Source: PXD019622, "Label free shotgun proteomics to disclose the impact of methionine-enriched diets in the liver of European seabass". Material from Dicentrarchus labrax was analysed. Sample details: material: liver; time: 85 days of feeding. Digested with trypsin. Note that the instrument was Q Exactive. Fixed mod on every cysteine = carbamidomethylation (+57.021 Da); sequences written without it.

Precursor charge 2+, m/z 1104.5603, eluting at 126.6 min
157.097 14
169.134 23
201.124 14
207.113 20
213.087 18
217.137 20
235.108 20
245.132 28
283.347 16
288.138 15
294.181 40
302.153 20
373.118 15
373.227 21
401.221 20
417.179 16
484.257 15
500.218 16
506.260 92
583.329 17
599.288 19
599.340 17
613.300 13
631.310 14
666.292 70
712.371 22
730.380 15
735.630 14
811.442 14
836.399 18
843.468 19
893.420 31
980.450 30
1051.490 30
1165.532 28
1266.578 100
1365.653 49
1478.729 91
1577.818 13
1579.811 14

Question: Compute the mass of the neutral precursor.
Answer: Computed: 2207.106 Da. Method: (m/z − 1.00728) × 2.

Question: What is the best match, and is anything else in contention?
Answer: LMGVETVLVTNASGGICPDFK - 99%

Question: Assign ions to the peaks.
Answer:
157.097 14 internal GV
169.134 23 ?
201.124 14 internal TV
207.113 20 ?
213.087 18 internal PD
217.137 20 a2
235.108 20 ?
245.132 28 b2
283.347 16 ?
288.138 15 internal MGV
294.181 40 y2
302.153 20 b3
373.118 15 internal CPD
373.227 21 a4
401.221 20 b4
417.179 16 internal MGVE
484.257 15 ?
500.218 16 ?
506.260 92 y4
583.329 17 ?
599.288 19 ?
599.340 17 ?
613.300 13 b6-H2O
631.310 14 b6
666.292 70 y5
712.371 22 b7-H2O
730.380 15 b7
735.630 14 ?
811.442 14 ?
836.399 18 y7
843.468 19 b8
893.420 31 y8
980.450 30 y9
1051.490 30 y10
1165.532 28 y11
1266.578 100 y12
1365.653 49 y13
1478.729 91 y14
1577.818 13 ?
1579.811 14 ?